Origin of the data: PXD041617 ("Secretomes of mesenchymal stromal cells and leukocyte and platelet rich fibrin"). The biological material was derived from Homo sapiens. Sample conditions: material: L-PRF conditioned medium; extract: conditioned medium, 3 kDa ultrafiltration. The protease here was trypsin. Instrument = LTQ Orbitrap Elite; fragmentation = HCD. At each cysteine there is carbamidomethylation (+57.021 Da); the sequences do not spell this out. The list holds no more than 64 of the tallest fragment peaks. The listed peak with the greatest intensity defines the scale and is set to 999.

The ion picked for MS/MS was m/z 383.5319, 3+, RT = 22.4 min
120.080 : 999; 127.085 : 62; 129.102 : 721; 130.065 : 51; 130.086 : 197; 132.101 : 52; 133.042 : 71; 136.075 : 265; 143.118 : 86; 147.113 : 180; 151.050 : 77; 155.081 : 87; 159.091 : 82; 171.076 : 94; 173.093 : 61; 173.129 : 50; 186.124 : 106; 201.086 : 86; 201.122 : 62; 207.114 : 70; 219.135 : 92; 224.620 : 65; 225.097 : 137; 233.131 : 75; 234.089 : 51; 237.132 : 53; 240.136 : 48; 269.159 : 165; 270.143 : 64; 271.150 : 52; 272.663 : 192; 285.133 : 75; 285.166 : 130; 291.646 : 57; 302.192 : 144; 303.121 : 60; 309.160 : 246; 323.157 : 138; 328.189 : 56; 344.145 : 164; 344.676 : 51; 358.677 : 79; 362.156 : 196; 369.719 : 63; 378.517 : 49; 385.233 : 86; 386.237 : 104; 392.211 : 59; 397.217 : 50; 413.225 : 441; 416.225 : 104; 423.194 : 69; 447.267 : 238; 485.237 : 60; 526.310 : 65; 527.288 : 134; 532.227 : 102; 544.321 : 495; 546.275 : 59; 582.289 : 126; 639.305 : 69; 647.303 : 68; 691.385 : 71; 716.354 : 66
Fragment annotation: y1 = 132.101, b3(2+) = 207.114, y2 = 269.159, b2 = 285.166, y5(2+) = 291.646, a3 = 385.233, b3 = 413.225, y4 = 485.237, y5 = 582.289, y6 = 639.305
Assignment: RQQPGPSEHI
ID confidence: probable, 90%
Runners-up: n/a
Modified residues: none | Formula: C48H77N17O16 | Monoisotopic mass: 1147.5734 Da | Precursor error: +0.4 ppm | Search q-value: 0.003 | Source protein: Vasodilator-stimulated phosphoprotein (VASP, P50552) | Measured neutral mass: 1147.574 Da | Order not shown by the fragments: R1-Q2, S7-E8